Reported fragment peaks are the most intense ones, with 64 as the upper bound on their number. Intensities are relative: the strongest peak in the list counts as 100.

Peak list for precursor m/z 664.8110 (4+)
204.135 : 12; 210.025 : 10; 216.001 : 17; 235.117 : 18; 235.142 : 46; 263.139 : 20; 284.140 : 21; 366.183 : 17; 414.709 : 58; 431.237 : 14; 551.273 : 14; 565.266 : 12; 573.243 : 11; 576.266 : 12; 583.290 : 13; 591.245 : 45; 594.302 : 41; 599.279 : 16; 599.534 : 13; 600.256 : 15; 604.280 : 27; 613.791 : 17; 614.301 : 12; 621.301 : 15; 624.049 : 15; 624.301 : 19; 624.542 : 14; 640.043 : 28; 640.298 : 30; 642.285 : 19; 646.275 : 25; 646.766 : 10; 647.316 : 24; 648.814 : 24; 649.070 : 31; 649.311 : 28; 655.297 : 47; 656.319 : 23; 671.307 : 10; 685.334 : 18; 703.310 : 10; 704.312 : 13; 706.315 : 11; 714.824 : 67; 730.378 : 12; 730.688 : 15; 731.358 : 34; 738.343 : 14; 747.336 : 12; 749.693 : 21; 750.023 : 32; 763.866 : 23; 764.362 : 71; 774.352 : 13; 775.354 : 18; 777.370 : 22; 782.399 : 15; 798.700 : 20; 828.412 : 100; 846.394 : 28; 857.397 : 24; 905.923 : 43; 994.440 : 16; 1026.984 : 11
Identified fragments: internal HP = 235.117, a2 = 235.142, b2 = 263.139, internal PW = 284.140, y6²⁺ = 366.183, y7²⁺ = 414.709, y4 = 431.237, b10²⁺ = 565.266, y5 = 594.302, y21⁴⁺ = 599.279, y21⁴⁺ isotope = 599.534, y15³⁺ = 604.280, y10²⁺ = 613.791, y22⁴⁺ = 640.043, y22⁴⁺ isotope = 640.298, p-CH4SO⁴⁺ = 648.814, p-CH4SO⁴⁺ isotope = 649.070, b12-H2O²⁺ = 649.311, y11²⁺ = 671.307, y12-NH3²⁺ = 706.315, y12²⁺ = 714.824, y19³⁺ = 730.688, y6 = 731.358, y20³⁺ = 749.693, y20³⁺ isotope = 750.023, y13²⁺ = 764.362, b8-CH4SO = 782.399, y21³⁺ = 798.700, y7 = 828.412, b8 = 846.394, y14²⁺ = 857.397, y15²⁺ = 905.923, y18²⁺ = 1026.984
Likeliest peptide: VYM[Oxidation]GHGGKPWVSDFNHPHYQAGR
Confidence: 99%
Competing matches: none
Molecular formula: C120H166N36O32S; Matched intensity: 64%; Bond coverage: 15 of 22; Protein: Cytosolic non-specific dipeptidase (Cndp2, Q9D1A2); Position in protein: 376-398; Organism: Mus musculus; Observed mass: 2655.215 Da; Order not fixed by the main ion series: G6-K8, F14-H16, Q20-R23

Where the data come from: The sample analysed here came from Mus musculus. The sample: strain: C57BL/6; material: jejunum enterocytes. The proteins underwent trypsin digestion. Fragmentation technique: HCD.